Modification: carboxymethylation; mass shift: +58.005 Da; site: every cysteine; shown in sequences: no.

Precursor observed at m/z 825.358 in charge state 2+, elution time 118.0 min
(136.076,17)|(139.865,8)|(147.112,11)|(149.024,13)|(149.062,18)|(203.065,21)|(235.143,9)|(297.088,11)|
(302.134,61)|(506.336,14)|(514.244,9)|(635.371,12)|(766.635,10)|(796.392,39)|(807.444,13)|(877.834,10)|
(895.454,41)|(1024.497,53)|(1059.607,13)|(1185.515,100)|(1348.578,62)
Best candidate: SDVYCEVCEFLVK
Confidence: confident
Could also be: -
Mods: only the fixed ones; Chemical formula: C72H108N14O26S2; Share of listed intensity explained: 79%; From protein: Prosaposin (PSAP, P07602); Position in protein: 311-323; Species: Homo sapiens; Precursor neutral mass: 1648.701 Da; Residues the ladder does not order: S1-D2, F10-V12
Labelled peaks:
(136.076,17) (immonium Y)|(139.865,8) (?)|(147.112,11) (y1)|(149.024,13) (?)|(149.062,18) (?)|(203.065,21) (b2)|(235.143,9) (?)|(297.088,11) (?)|
(302.134,61) (b3)|(506.336,14) (y4)|(514.244,9) (?)|(635.371,12) (y5)|(766.635,10) (?)|(796.392,39) (y6)|(807.444,13) (?)|(877.834,10) (?)|
(895.454,41) (y7)|(1024.497,53) (y8)|(1059.607,13) (?)|(1185.515,100) (y9)|(1348.578,62) (y10)

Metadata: The sample under study is from Homo sapiens. Sample details: strain: adipose-derived mesenchymal stromal cells; material: conditioned medium; treatment: none (resting); extract: proteins retained on 3 kDa filter. The digest was prepared with trypsin. Instrument of acquisition: Orbitrap Fusion.